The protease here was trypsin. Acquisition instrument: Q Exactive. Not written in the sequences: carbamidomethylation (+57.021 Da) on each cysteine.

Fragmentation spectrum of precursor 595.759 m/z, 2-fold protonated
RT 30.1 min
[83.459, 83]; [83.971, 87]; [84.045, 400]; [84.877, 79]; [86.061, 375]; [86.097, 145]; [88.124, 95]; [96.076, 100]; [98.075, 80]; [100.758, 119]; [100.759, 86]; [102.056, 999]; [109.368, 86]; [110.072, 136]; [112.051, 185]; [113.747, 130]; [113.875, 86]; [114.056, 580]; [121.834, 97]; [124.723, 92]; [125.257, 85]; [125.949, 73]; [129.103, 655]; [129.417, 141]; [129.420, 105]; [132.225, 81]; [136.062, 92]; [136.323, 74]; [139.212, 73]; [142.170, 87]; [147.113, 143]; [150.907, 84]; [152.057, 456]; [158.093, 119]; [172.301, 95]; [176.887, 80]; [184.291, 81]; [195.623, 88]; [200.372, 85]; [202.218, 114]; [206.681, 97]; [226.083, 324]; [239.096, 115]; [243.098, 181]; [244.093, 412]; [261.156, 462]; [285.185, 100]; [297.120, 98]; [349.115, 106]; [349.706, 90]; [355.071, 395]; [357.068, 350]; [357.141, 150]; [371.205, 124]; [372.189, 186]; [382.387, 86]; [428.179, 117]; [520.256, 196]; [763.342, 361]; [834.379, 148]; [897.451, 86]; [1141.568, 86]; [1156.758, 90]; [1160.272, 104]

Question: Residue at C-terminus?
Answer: The residue is lysine (K).

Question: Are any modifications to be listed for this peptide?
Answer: Yes. Modification list: acetylation on the N-terminus.

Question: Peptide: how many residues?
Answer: 10 residues long.

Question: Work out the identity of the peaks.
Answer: 84.045 -> imm. E-18, 86.061 -> a1, 102.056 -> imm. E, 114.056 -> b1, 129.103 -> y1-18, 147.113 -> y1, 243.098 -> b2, 261.156 -> y2, 357.141 -> b3, 371.205 -> y3-18, 372.189 -> y3-17, 428.179 -> b4, 520.256 -> y4, 763.342 -> y6, 834.379 -> y7

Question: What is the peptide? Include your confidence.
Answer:
1. (ac)-AENADQMQNK [firm]

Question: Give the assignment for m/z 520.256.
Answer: The peak at m/z 520.256 is assigned to y4, which represents the last 4 residues (MQNK), charge 1+.

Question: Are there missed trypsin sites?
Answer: None.

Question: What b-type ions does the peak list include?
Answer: b1, b2, b3 and b4.